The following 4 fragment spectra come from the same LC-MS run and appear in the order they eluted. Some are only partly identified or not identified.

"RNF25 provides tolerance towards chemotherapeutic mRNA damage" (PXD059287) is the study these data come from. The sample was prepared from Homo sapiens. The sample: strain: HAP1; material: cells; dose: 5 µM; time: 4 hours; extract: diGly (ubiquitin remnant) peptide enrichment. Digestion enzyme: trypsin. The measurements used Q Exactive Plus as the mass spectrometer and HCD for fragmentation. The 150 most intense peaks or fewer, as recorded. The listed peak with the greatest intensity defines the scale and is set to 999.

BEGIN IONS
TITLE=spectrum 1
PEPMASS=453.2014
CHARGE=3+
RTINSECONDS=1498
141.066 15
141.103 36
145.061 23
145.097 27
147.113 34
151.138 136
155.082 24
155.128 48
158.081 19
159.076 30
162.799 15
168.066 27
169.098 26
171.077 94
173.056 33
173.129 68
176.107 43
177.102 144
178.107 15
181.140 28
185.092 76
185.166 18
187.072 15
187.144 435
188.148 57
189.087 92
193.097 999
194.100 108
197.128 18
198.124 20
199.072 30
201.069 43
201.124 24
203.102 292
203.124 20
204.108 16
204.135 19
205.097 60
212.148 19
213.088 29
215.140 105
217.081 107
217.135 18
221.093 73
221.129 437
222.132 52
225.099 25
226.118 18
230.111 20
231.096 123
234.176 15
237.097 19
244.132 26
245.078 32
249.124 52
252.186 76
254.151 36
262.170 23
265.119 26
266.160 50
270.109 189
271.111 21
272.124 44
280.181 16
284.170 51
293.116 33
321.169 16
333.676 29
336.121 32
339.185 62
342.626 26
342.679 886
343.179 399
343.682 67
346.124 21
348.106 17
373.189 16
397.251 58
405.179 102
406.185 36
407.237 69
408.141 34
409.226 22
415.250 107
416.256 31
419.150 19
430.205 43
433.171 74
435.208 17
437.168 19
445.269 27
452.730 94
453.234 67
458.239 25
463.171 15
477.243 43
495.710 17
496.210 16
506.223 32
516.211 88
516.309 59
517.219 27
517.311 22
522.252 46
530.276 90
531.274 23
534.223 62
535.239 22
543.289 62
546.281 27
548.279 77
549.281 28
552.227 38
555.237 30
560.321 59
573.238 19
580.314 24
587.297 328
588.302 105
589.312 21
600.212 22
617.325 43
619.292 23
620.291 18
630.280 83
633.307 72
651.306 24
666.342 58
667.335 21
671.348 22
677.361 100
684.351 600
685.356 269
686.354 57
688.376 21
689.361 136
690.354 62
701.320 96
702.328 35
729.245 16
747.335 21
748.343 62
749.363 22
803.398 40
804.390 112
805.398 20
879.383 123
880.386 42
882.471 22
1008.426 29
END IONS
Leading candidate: TFTEMDSHEEK[+4.0251]
Posterior probability: 0.90
Assigned peaks: 221.13: a2 | 151.14: y1 | 879.38: y7 | 633.31: y5 | 748.34: y6 | 249.12: b2 | 222.13: a2 iso1 | 880.39: y7 iso1 | 555.24: y9++ | 1008.43: y8 | 546.28: y4 | 262.17: y2-H2O | 409.23: y3 | 495.71: y8-H2O++ | 280.18: y2 | 496.21: y8-H2O++ iso1

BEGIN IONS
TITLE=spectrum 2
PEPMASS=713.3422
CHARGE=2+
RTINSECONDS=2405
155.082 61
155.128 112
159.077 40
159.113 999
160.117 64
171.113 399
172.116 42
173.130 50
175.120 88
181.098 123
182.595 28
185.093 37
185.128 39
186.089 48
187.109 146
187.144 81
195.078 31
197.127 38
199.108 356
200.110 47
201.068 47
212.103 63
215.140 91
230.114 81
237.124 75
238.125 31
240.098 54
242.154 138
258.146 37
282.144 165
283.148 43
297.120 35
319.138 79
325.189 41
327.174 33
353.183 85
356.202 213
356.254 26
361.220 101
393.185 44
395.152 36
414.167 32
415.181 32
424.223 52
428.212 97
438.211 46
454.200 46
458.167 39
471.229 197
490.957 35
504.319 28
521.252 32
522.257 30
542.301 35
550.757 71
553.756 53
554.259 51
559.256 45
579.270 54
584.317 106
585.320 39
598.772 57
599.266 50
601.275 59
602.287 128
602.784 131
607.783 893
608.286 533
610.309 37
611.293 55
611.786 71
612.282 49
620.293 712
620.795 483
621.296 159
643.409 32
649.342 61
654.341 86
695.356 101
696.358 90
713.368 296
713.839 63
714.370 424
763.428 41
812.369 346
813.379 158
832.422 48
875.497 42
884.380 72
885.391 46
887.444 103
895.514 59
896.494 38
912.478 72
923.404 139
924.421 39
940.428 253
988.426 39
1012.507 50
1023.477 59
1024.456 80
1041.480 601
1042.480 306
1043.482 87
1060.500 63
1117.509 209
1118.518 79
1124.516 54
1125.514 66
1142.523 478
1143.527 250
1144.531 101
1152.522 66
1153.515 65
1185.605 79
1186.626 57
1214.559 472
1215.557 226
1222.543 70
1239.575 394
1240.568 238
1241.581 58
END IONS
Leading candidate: SVPTTQC[+125.0477]LDNSK[+8.0142]
Posterior probability: 0.90
Assigned peaks: 159.11: a2 | 620.29: y10++ | 1041.48: y8 | 620.80: y10++ iso1 | 1142.52: y9 | 171.11: internal-PT-CO | 1239.58: y10 | 199.11: internal-PT | 812.37: y6 | 1042.48: y8 iso1 | 940.43: y7 | 1143.53: y9 iso1 | 1240.57: y10 iso1 | 356.20: y3 | 471.23: y4 | 621.30: y10++ iso2 | 813.38: y6 iso1 | 187.11: b2 | 923.40: y7-NH3 | 181.10: internal-PT-H2O | 155.13: y1 | 584.32: y5 | 1144.53: y9 iso2 | 428.21: internal-PTTQ | 1043.48: y8 iso2 | 230.11: internal-TQ | 1024.46: y8-NH3 | 611.79: y10-NH3++ | 1222.54: y10-NH3 | 1125.51: y9-NH3 | 160.12: a2 iso1 | 212.10: internal-TQ-H2O | 1023.48: y8-H2O | 1241.58: y10 iso2 | 611.29: y10-H2O++ | 1124.52: y9-H2O | 612.28: y10-NH3++ iso1 | 200.11: internal-PT iso1 | 454.20: y4-NH3 | 172.12: internal-PT-CO iso1 | 585.32: y5 iso1 | 197.13: internal-VP

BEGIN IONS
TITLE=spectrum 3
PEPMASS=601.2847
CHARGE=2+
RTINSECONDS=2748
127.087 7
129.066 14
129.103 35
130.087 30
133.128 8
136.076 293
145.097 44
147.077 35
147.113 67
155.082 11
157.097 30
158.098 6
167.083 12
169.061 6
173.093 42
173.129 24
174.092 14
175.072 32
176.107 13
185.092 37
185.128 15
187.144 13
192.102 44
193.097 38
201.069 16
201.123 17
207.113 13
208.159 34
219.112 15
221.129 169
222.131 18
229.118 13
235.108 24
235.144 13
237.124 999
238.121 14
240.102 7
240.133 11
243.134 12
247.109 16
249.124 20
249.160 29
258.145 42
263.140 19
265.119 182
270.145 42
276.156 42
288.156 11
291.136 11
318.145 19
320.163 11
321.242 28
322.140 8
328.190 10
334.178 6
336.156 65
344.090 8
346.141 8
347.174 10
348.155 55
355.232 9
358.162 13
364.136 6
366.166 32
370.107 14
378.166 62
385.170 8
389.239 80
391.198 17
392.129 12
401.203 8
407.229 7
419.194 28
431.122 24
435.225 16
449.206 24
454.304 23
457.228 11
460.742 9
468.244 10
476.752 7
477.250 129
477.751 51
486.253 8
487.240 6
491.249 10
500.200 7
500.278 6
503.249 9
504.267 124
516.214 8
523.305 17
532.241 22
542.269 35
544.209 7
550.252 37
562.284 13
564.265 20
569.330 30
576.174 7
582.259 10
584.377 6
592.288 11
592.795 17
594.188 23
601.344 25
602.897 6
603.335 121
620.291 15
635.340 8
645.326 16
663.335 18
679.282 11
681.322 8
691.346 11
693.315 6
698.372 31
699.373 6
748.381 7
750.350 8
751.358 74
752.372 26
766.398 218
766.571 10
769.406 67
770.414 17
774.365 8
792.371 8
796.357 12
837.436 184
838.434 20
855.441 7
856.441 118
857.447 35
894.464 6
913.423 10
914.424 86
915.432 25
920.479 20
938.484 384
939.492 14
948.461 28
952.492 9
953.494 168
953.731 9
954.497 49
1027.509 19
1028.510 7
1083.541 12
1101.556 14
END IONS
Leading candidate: SSLYC[+125.0477]SDIGK[+4.0251]
Posterior probability: 0.40
Assigned peaks: 136.08: Y immonium | 914.42: y7 | 751.36: y6 | 270.15: b3-H2O | 147.08: a2 | 208.16: y2 | 175.07: b2 | 321.24: y3 | 915.43: y7 iso1 | 449.21: y7-NH3++ | 1027.51: y8 | 523.31: y5 | 679.28: b5 | 592.29: p-H2O++ | 288.16: b3 | 133.13: y1-H2O | 1028.51: y8 iso1

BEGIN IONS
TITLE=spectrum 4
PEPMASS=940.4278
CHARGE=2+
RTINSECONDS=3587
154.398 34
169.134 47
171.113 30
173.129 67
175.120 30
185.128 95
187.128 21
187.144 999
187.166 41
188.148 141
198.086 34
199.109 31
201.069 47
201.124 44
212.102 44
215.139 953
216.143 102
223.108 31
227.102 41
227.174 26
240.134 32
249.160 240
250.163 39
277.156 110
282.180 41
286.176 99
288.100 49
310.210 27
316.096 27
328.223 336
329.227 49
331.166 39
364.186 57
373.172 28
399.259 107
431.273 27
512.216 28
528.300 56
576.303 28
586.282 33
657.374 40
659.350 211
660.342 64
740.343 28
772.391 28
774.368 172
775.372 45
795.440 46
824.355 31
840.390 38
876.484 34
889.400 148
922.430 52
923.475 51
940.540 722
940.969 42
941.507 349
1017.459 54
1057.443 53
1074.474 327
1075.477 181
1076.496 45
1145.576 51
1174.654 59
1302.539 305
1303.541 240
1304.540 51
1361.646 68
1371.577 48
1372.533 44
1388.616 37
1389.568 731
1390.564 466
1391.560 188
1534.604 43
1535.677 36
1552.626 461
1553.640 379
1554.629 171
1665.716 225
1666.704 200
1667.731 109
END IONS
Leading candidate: TILYSC[+125.0477]GQDDMEITR[+10.0083]
Posterior probability: 0.90
Assigned peaks: 187.14: a2 | 215.14: b2 | 1389.57: y11 | 1390.56: y11 iso1 | 1552.63: y12 | 1553.64: y12 iso1 | 328.22: b3 | 1074.47: y9 | 1302.54: y10 | 1303.54: y10 iso1 | 249.16: internal-LY-CO | 1665.72: y13 | 659.35: y5 | 1391.56: y11 iso2 | 1075.48: y9 iso1 | 774.37: y6 | 889.40: y7 | 188.15: a2 iso1 | 277.16: internal-LY | 399.26: y3 | 216.14: b2 iso1 | 286.18: y2 | 185.13: y1 | 364.19: internal-LYS | 528.30: y4 | 1017.46: y8 | 1057.44: y9-NH3 | 1304.54: y10 iso2 | 329.23: b3 iso1 | 288.10: internal-SC[+125.0477]-CO | 775.37: y6 iso1 | 1372.53: y11-NH3 | 1534.60: y12-H2O | 250.16: internal-LY-CO iso1 | 824.36: y13-H2O++ | 310.21: b3-H2O | 316.10: internal-SC[+125.0477] | 227.17: internal-IL